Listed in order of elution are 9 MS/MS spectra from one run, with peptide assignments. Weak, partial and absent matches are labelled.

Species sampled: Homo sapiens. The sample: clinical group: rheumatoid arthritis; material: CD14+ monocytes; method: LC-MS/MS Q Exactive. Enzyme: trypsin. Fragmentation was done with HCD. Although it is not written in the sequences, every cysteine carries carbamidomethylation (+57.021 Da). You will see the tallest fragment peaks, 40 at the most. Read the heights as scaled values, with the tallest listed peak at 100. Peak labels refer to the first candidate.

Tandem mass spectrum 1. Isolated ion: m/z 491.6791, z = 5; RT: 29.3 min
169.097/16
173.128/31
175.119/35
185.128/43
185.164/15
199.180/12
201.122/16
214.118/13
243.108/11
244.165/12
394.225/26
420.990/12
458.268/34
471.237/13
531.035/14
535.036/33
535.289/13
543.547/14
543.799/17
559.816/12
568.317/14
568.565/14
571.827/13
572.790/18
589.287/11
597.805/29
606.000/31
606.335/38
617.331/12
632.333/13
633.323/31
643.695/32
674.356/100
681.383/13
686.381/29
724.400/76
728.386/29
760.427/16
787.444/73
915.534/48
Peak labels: {"y1": 175.119, "b2": 185.128, "internal VN": 214.118, "internal NQ": 243.108, "y8++": 394.225, "y9++": 458.268, "b10-H2O++": 571.827, "y16+++": 606.000, "y16+++ 13C": 606.335, "y6": 617.331, "y17+++": 643.695, "y7": 674.356, "y18+++": 686.381, "y19+++": 724.400, "y8": 787.444, "y9": 915.534}
Call: ALVNQLHERVEHIKLGGGEKAR
Assignment confidence: probable, 90%
Also possible: none close
Formula: C106H180N36O31 | Cleavages seen: 10 of 21

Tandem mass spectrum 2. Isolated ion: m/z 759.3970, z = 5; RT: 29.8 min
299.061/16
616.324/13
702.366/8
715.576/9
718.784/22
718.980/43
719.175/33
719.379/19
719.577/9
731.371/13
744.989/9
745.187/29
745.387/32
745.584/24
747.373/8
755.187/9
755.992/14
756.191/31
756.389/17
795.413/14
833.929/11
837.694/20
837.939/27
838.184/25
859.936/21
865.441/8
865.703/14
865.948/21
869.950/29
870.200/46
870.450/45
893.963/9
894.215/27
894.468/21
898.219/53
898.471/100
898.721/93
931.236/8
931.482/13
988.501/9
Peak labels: {"y14+++": 616.324, "y11++": 731.371, "y12++": 795.413, "y13++": 859.936, "y15++": 988.501}
Call: AMLENEKKKREMAEKEKEKIEREKEELMER isolated at M+1
Assignment confidence: uncertain, 55%
Also possible: none close

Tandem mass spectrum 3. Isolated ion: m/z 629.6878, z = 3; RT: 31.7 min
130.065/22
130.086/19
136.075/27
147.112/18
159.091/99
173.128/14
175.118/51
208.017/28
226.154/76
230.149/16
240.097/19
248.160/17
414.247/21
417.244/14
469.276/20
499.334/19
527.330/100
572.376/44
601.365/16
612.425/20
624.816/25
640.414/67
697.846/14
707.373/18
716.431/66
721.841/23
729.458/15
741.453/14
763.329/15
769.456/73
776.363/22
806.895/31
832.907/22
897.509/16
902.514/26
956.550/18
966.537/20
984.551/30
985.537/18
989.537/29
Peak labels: {"y1-NH3": 130.086, "y1": 147.112, "imm(W)": 159.091, "internal PK": 226.154, "y2-H2O": 230.149, "y2": 248.160, "b4": 414.247, "a5": 499.334, "b5": 527.330, "y5": 572.376, "b6": 640.414, "b13-NH3++": 697.846, "y7": 716.431, "b7": 769.456, "b8": 897.509, "y8": 902.514, "a9": 956.550, "b9-H2O": 966.537, "b9": 984.551, "y9": 989.537}
Call: GRTVIIEQSWGSPKVTK isolated at M+1
Assignment confidence: probable, 90%
Also possible: none close
Formula: C84H140N24O25 | Cleavages seen: 10 of 16

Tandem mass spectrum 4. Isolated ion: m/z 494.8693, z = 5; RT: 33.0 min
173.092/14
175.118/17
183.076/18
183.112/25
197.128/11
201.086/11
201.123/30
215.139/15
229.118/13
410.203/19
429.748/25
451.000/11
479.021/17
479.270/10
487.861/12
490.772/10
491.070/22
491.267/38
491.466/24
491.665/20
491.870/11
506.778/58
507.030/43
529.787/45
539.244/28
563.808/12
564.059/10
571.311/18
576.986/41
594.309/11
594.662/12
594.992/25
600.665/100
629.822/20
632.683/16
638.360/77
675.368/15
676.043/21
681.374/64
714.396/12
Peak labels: {"internal AE-CO": 173.092, "y1": 175.118, "b2-NH3": 183.076, "internal AE": 201.086, "internal EV-CO": 201.123, "internal EV": 229.118, "b4-H2O": 410.203, "y7++": 429.748, "parent-H2O^5": 491.070, "parent-NH3^5": 491.267, "parent-NH3^5 13C": 491.466, "parent-NH3^5 13C2": 491.665, "parent-NH3^5 13C3": 491.870, "y9++": 529.787, "b5-H2O": 539.244, "y15+++": 576.986, "y10++": 594.309, "y16+++": 600.665, "y11++": 629.822, "y17+++": 638.360, "y18+++": 681.374, "y19+++": 714.396}
Call: QAEVELASRVKAEAEAAREKQR isolated at M+1
Assignment confidence: probable, 90%
Also possible: none close
Formula: C102H177N35O36 | Cleavages seen: 10 of 21

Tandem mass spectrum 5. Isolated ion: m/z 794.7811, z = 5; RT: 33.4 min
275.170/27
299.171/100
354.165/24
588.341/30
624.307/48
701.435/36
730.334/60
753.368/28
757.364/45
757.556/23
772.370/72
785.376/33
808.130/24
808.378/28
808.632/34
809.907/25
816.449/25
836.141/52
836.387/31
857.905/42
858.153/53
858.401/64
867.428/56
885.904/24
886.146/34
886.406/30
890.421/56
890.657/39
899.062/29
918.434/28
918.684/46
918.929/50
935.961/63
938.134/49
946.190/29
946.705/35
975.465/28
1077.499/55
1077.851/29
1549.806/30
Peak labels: {"y3": 275.170, "b3": 299.171, "y6": 588.341, "y17+++": 624.307, "y7": 701.435, "y14++": 753.368, "y15++": 809.907, "y8": 816.449, "y16++": 867.428, "y17++": 935.961, "y25+++": 938.134}
Call: VAQLEAQCQEPCKDTVQIHDITGKDCQDIANKGAK isolated at M+1
Assignment confidence: uncertain, 60%
Also possible: VAQLEAQ(deam)CQEPCKDTVQIHDITGKDCQDIANKGAK (outside chance, 10%); VAQLEAQCQ(deam)EPCKDTVQIHDITGKDCQDIANKGAK (outside chance, 10%); VAQLEAQCQEPCKDTVQ(deam)IHDITGKDCQDIANKGAK (outside chance, 10%)

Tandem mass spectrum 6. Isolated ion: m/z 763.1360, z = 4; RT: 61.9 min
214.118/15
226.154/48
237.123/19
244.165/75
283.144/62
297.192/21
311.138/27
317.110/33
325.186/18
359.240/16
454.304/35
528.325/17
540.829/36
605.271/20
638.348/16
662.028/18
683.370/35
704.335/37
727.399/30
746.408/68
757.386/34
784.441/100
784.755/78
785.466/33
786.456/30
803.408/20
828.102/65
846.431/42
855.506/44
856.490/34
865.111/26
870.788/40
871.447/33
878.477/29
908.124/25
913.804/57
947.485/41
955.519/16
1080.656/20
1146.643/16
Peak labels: {"a2": 283.144, "b2": 311.138, "internal GPVA": 325.186, "y3": 359.240, "y18+++": 638.348, "y19+++": 662.028, "y21+++": 727.399, "y22+++": 746.408, "y24+++": 828.102, "y25+++": 870.788, "y26+++": 913.804}
Call: FYEQMNGPVAGASRQENGASVILRDIAR
Assignment confidence: probable, 90%
Also possible: none close
Formula: C130H209N41O42S | Cleavages seen: 8 of 27

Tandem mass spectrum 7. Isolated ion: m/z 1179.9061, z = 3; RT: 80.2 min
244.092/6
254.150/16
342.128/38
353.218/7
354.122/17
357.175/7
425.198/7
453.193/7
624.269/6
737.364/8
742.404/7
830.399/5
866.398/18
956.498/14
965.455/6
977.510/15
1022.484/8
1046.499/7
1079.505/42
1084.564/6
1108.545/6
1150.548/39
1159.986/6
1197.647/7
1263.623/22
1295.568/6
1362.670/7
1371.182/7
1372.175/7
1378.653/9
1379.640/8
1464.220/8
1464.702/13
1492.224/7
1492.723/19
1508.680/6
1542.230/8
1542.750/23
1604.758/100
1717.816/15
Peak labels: {"internal DQ": 244.092, "internal PED": 342.128, "internal QID": 357.175, "y7-NH3++": 425.198, "y5": 624.269, "y6": 737.364, "b7": 742.404, "y7": 866.398, "b9": 956.498, "y8": 965.455, "y9": 1022.484, "y10": 1079.505, "b10": 1084.564, "y11": 1150.548, "b11": 1197.647, "y12": 1263.623, "y13": 1378.653, "y15": 1604.758, "y16": 1717.816}
Call: IATKNDVDVQIDQESYLPEDIAGGVEIYNGDR isolated at M+1
Assignment confidence: probable, 90%
Also possible: none close
Formula: C152H238N40O57 | Cleavages seen: 15 of 31

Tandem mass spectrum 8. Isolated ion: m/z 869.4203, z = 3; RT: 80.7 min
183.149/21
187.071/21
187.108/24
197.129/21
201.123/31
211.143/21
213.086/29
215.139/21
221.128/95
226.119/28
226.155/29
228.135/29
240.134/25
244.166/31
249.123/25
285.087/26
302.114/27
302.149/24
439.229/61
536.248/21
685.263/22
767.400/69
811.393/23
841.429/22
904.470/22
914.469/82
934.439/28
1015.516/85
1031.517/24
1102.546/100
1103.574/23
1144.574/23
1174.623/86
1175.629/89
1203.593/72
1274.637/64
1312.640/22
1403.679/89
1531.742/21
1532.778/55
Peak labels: {"internal PL-CO": 183.149, "internal IT-H2O": 197.129, "internal PL": 211.143, "internal IT": 215.139, "internal TF-CO": 221.128, "internal NI": 228.135, "internal TF": 249.123, "b2": 302.114, "y3": 439.229, "b6-NH3": 685.263, "y6": 767.400, "y15++": 904.470, "y7": 914.469, "y8": 1015.516, "y9": 1102.546, "y20-NH3++": 1144.574, "b10": 1203.593, "y11": 1274.637, "b12": 1403.679}
Call: WDTANNPLYKEATSTFTNITYR
Assignment confidence: probable, 90%
Also possible: none close
Formula: C117H172N30O38 | Cleavages seen: 10 of 21

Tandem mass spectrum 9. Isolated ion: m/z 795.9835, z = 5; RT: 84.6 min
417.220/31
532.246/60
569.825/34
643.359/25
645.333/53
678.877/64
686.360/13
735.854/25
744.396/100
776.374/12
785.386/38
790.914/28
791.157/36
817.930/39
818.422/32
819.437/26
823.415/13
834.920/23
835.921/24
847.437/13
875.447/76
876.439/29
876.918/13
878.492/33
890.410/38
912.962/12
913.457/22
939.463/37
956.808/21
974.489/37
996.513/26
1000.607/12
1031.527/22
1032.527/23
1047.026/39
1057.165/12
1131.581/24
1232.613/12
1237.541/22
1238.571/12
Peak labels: {"y3": 417.220, "y4": 532.246, "b10++": 569.825, "b11++": 643.359, "y5": 645.333, "b12++": 678.877, "b13++": 744.396, "y6": 776.374, "b14++": 817.930, "b15++": 875.447, "y7": 890.410, "b16++": 939.463, "b24+++": 956.808, "b17-NH3++": 974.489, "b18++": 1047.026, "b21++": 1232.613}
Call: KRPQRATSNVFAMFDQSQIQ(deam)EFKEAFNMIDQNR
Assignment confidence: uncertain, 60%
Also possible: KRPQRATSNVFAMFDQSQIQEFKEAFNMIDQNR isolated at M+1 (outside chance, 25%)